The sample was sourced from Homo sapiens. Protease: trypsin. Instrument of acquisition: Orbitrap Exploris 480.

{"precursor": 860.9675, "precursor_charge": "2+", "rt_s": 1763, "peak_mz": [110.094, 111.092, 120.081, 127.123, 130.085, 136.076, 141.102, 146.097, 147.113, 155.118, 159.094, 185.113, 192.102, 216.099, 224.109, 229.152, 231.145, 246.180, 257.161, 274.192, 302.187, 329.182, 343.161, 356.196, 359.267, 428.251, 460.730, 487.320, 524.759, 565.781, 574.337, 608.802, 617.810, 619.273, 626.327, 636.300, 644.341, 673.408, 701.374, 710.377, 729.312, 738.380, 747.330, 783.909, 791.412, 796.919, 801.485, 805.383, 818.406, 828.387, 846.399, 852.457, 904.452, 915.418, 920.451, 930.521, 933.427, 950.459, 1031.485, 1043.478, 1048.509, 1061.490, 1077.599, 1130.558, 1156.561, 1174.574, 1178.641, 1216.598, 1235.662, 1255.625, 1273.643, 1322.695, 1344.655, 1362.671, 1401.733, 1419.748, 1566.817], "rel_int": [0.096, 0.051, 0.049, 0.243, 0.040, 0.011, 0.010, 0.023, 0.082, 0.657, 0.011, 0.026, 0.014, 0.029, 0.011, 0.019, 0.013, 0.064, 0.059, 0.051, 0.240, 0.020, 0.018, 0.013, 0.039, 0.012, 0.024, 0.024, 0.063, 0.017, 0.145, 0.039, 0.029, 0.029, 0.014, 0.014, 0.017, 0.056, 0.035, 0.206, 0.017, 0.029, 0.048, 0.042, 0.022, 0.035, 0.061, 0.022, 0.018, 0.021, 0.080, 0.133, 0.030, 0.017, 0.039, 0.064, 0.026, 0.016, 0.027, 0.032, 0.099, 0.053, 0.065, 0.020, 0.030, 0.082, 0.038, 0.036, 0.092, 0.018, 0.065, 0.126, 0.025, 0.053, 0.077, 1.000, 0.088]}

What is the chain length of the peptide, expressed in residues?
Peptide length = 15 residues.

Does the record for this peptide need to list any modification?
Yes. The peptide carries the following: an acetaldehyde adduct on the N-terminus.

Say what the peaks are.
F immonium 120.08; a1 127.12; y1-NH3 130.09; y1 147.11; b1 155.12; internal-SQ 216.10; y2-NH3 229.15; y2 246.18; a2 274.19; b2 302.19; internal-SQL 329.18; internal-PSGT 343.16; y3 359.27; internal-VSQL 428.25; b8^2+ 460.73; y4 487.32; b9^2+ 524.76; b10-NH3^2+ 565.78; b11-H2O^2+ 608.80; b11^2+ 617.81; internal-PSGTFE 619.27; b6-H2O 626.33; b6 644.34; y13-H2O^2+ 701.37; y13^2+ 710.38; b13^2+ 738.38; y14^2+ 783.91; b7 791.41; y7 801.49; precursor-NH3^2+ 852.46; b8 920.45; y8 930.52; b9-NH3 1031.49; b9 1048.51; y9 1077.60; b10-NH3 1130.56; y10 1178.64; b11-H2O 1216.60; y11 1235.66; y12 1322.70; b12-H2O 1344.66; b12 1362.67; y13-H2O 1401.73; y13 1419.75; y14 1566.82

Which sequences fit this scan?
[+26.0157]-KFPSGTFEQVSQLVK, 90%

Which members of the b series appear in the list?
b1, b2, b6, b7, b8, b9, b11, b12 and b13.

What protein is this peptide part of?
Vitamin D-binding protein (GC, P02774), residues 51 to 65.